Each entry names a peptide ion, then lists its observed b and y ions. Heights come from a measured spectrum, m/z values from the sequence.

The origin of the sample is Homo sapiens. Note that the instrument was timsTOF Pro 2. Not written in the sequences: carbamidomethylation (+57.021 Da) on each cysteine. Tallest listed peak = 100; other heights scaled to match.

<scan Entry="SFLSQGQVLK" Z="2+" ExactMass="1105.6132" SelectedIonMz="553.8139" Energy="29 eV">
<mz>235.108 359.265 435.224 544.345 672.404 759.436 847.431 872.520</mz>
<i>48 100 46 41 72 69 57 36</i>
<label>"b2" "y3" "b4" "y5" "y6" "y7" "b8" "y8"</label>
</scan>

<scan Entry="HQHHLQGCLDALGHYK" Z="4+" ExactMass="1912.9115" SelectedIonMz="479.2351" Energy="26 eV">
<mz>310.176 403.184 499.722 540.243 613.778 617.341 653.327 688.378 781.385</mz>
<i>54 50 89 37 97 49 66 100 74</i>
<label>"y2" "b3" "b8(2+)" "b4" "b10(2+)" "y5" "b5" "y6" "b6"</label>
</scan>

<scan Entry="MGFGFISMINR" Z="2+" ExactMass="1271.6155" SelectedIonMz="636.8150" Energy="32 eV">
<mz>540.228 620.318 733.403 937.492 1141.582</mz>
<i>75 100 70 78 79</i>
<label>"b5" "y5" "y6" "y8" "y10"</label>
</scan>

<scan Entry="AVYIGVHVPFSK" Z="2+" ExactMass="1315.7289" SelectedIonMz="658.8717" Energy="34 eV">
<mz>234.145 334.176 381.213 447.260 478.266 504.282 577.334 603.350 714.393 740.409 813.462 839.477 870.483 983.567 1146.631</mz>
<i>59 52 33 27 71 61 35 13 37 11 32 14 100 14 48</i>
<label>"y2" "b3" "y3" "b4" "y4" "b5" "y5" "b6" "y6" "b7" "y7" "b8" "y8" "y9" "y10"</label>
</scan>

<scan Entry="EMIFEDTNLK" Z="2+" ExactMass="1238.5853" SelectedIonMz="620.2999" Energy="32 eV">
<mz>261.090 374.174 590.314 719.357 866.425 979.509</mz>
<i>47 77 46 100 90 27</i>
<label>"b2" "b3" "y5" "y6" "y7" "y8"</label>
</scan>

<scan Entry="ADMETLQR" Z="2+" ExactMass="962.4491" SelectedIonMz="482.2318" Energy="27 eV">
<mz>303.178 416.262 447.154 517.309 646.352 777.392 789.345 892.419</mz>
<i>38 52 35 100 79 26 28 33</i>
<label>"y2" "y3" "b4" "y4" "y5" "y6" "b7" "y7"</label>
</scan>

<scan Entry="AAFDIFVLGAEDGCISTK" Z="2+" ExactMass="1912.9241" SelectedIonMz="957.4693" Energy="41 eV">
<mz>335.193 405.177 448.277 518.261 665.329 665.329 764.398 780.356 877.482 909.398 934.503 980.435 1005.540 1037.457 1150.541 1249.609 1249.610 1396.678 1466.662 1624.789</mz>
<i>74 78 47 100 62 19 89 88 31 69 65 39 42 50 52 78 53 31 55 34</i>
<label>"y3" "b4" "y4" "b5" "y6" "b6" "b7" "y7" "b8" "y8" "b9" "y9" "b10" "y10" "y11" "y12" "b12" "y13" "b14" "y15"</label>
</scan>

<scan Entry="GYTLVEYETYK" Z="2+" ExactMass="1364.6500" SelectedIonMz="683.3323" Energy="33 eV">
<mz>310.176 322.140 435.224 534.292 540.266 663.335 703.330 832.372 931.441 1044.525 1145.573</mz>
<i>50 90 52 39 54 17 47 50 100 38 36</i>
<label>"y2" "b3" "b4" "b5" "y4" "b6" "y5" "y6" "y7" "y8" "y9"</label>
</scan>

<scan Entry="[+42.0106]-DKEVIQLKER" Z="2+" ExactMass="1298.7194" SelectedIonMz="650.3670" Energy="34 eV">
<mz>286.140 415.182 514.251 627.335 673.399 786.483 885.552 996.572 1014.594</mz>
<i>58 100 67 33 46 55 59 24 21</i>
<label>"b2" "b3" "b4" "b5" "y5" "y6" "y7" "b8" "y8"</label>
</scan>

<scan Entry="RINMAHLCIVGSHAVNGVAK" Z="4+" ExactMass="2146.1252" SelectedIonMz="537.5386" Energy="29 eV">
<mz>218.150 374.240 398.227 418.732 470.254 488.283 498.747 515.276 519.788 586.313 587.351 604.823 633.334 656.346 658.388 676.850 712.888 723.372 780.898 836.456 915.964 939.501 996.487</mz>
<i>71 26 84 51 86 82 95 29 54 40 46 69 76 68 56 45 100 41 51 43 24 57 14</i>
<label>"y2" "y4" "y8(2+)" "b7(2+)" "y10(2+)" "y5" "b8(2+)" "b4" "y11(2+)" "b5" "y6" "b10(2+)" "b11(2+)" "y13(2+)" "y7" "b12(2+)" "y14(2+)" "b6" "b14(2+)" "b7" "b17(2+)" "y10" "b8"</label>
</scan>

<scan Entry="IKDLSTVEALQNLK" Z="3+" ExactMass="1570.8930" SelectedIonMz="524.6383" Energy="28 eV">
<mz>357.213 374.240 470.297 502.298 615.382 658.377 686.420 757.445 815.462 886.488 914.531 957.525</mz>
<i>44 80 42 53 51 64 76 85 100 66 12 35</i>
<label>"b3" "y3" "b4" "y4" "y5" "b6" "y6" "b7" "y7" "b8" "y8" "b9"</label>
</scan>

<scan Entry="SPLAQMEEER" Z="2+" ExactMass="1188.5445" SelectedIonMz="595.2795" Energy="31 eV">
<mz>369.213 433.204 497.272 693.287 821.346 892.383 1005.467</mz>
<i>89 86 81 57 100 42 30</i>
<label>"b4" "y3" "b5" "y5" "y6" "y7" "y8"</label>
</scan>

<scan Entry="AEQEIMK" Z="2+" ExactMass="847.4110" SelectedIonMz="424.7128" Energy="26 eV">
<mz>278.153 329.146 391.237 520.280 648.339 702.313 777.381</mz>
<i>77 77 100 92 60 11 84</i>
<label>"y2" "b3" "y3" "y4" "y5" "b6" "y6"</label>
</scan>

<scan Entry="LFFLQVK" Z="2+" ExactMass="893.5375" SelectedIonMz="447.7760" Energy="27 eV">
<mz>246.181 261.160 374.240 408.228 487.324 634.392 781.461</mz>
<i>10 15 20 23 68 100 42</i>
<label>"y2" "b2" "y3" "b3" "y4" "y5" "y6"</label>
</scan>